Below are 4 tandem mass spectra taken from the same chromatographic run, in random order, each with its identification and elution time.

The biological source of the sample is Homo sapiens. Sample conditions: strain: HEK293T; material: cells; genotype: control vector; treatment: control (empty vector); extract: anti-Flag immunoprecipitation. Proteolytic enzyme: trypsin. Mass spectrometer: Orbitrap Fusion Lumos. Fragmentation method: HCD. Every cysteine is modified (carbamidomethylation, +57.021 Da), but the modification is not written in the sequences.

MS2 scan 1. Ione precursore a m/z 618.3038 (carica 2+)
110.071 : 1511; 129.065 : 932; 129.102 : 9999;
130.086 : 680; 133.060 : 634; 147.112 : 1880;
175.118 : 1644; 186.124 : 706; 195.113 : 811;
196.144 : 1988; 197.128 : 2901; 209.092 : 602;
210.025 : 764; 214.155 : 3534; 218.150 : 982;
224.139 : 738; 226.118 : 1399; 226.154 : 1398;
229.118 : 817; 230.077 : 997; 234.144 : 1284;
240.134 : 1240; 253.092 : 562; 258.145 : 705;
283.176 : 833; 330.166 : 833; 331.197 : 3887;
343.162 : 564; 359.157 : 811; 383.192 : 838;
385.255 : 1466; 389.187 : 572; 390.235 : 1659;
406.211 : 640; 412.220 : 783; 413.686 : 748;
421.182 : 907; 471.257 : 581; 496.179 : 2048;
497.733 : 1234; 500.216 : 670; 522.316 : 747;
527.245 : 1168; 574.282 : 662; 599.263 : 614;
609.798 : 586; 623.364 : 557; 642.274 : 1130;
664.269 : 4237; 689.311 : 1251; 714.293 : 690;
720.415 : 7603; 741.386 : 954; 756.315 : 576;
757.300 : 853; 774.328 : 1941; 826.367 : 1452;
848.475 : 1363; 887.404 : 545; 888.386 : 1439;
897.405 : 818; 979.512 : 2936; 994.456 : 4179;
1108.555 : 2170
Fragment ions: y1 +K (147.11), y2 +S (234.14), y3 +P (331.20), y5 +QD (574.28), y6 +D (689.31), y7 +H (826.37), y7²⁺ (413.69), y8 +A (897.41), y9 +P (994.46), y9²⁺ (497.73), y1-H2O (129.10), y1-NH3 (130.09), b2-H2O (224.14), b8-H2O (887.40), b8-NH3 (888.39), a2 (214.16), internal PAHD (421.18), internal HDQD (496.18), internal PAHDQD (664.27), imm. H (110.07)
Sequence: QLPAHDQDPSK (confidence 0.99)
RT: 15.8 min

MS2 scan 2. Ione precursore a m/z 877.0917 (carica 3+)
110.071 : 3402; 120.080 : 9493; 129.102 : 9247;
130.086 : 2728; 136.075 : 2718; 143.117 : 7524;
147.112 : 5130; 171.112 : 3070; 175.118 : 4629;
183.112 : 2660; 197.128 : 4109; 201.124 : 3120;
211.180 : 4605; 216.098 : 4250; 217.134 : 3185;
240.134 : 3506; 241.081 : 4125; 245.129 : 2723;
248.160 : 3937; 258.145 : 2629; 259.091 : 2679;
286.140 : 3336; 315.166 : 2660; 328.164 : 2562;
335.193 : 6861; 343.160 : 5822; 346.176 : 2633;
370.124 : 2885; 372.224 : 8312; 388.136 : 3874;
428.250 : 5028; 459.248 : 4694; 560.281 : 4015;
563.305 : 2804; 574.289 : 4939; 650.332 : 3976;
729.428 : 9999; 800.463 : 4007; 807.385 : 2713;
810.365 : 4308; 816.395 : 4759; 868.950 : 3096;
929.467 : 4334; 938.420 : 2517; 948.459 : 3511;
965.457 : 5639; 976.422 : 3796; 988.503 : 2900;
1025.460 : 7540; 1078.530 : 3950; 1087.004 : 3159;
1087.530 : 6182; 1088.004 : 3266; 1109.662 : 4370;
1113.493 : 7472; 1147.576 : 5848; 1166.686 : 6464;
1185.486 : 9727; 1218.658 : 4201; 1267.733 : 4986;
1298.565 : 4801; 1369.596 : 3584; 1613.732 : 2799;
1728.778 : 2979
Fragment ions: y1 +K (147.11), y2 +T (248.16), y3 +S (335.19), y5 +DI (563.31), y6 +S (650.33), y7 +C (810.37), y8 +Q (938.42), y9 +S (1025.46), y10 +C (1185.49), y11 +I (1298.57), y12 +A (1369.60), b4 (459.25), b7 +EPM (816.40), b8 +L (929.47), b10 +FA (1147.58), b10²⁺ (574.29), y1-H2O (129.10), y1-NH3 (130.09), b5-NH3²⁺ (286.14), imm. F (120.08)
Sequence: TTKQEPMLFALAICSQCSDISTK (confidence 0.99)
RT: 49.9 min

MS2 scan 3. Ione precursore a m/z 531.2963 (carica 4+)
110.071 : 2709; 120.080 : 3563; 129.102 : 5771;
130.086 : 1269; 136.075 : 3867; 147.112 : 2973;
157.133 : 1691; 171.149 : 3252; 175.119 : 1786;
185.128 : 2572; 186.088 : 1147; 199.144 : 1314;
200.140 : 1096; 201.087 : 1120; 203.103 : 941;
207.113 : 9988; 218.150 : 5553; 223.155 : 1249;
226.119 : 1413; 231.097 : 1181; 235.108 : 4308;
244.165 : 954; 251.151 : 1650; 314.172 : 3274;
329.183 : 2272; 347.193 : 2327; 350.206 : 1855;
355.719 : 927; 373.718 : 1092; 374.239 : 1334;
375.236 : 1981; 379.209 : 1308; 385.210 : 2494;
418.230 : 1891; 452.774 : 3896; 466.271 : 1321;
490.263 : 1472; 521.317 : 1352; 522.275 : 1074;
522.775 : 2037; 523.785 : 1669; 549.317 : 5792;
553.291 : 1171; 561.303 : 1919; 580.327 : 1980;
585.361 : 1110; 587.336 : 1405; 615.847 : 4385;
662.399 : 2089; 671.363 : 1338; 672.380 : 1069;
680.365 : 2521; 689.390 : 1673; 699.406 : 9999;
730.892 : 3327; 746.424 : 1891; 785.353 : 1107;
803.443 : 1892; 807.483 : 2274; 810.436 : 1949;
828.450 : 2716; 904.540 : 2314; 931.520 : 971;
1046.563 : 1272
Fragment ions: y1 +R (175.12), y3 +LS (375.24), y4 +D (490.26), y5 +A (561.30), y6 +K (689.39), y7 +N (803.44), y8²⁺ +K (466.27), y9 +D (1046.56), y9²⁺ (523.79), y10²⁺ +I (580.33), y11²⁺ +A (615.85), y12²⁺ +E (680.37), y13²⁺ +T (730.89), b2 +HL (251.15), b4 +AG (379.21), b6 +LG (549.32), b7 +L (662.40), y12-H2O²⁺ (671.36), a2 (223.16), a6 (521.32), internal EAI (314.17), imm. H (110.07)
Sequence: HLAGLGLTEAIDKNKADLSR (confidence 0.99)
RT: 35.0 min

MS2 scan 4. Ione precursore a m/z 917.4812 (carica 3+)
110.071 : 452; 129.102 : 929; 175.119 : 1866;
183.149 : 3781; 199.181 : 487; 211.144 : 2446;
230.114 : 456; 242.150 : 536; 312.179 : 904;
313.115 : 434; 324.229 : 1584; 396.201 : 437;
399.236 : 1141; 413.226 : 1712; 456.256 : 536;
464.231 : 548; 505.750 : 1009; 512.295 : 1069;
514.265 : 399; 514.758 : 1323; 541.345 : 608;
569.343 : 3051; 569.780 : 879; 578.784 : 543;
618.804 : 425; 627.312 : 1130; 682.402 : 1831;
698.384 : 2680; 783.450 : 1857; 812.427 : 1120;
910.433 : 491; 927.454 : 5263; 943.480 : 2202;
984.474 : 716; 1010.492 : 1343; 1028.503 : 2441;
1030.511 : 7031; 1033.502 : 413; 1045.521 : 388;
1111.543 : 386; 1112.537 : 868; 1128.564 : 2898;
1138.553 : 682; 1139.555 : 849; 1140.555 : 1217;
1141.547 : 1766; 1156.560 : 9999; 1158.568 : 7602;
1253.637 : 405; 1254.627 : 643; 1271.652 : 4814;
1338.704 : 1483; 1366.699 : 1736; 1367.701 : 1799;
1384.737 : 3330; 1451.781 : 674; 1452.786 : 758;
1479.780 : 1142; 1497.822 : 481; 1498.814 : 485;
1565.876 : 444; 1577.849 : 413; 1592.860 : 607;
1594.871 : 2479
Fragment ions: y1 +R (175.12), y2 +H (312.18), y3 +T (413.23), y4 +V (512.30), y6 +GL (682.40), y7 +T (783.45), y8 +C (943.48), y9 +S (1030.51), y10 +Q (1158.57), y11 +L (1271.65), y12 +L (1384.74), y13 +I (1497.82), y14 +P (1594.87), b3 +RLE (399.24), b4 +G (456.26), b5 +I (569.34), b6 +E (698.38), b7 +N (812.43), b8 +D (927.45), b8²⁺ (464.23), b9 +T (1028.50), b9²⁺ (514.76), b10 +Q (1156.56), b10²⁺ (578.78), b11²⁺ +P (627.31), b12 +I (1366.70), b13 +L (1479.78), b14 +L (1592.86), y3-NH3 (396.20), y10-H2O (1140.56), y10-NH3 (1141.55), y11-H2O (1253.64), y11-NH3 (1254.63), y12-NH3 (1367.70), y14-NH3 (1577.85), b8-NH3 (910.43), b9-H2O (1010.49), b9-H2O²⁺ (505.75), b10-H2O (1138.55), b10-H2O²⁺ (569.78), a5 (541.35), a10 (1128.56), a12 (1338.70), a13 (1451.78), internal PI-CO (183.15), internal PI (211.14), internal TQ (230.11), internal LQ (242.15), internal PIL (324.23), imm. H (110.07), b10-H2O+i (1139.56), a13+i (1452.79), y13+i (1498.81)
Sequence: RLEGIENDTQPILLQSCTGLVTHR (confidence 0.99)
RT: 41.9 min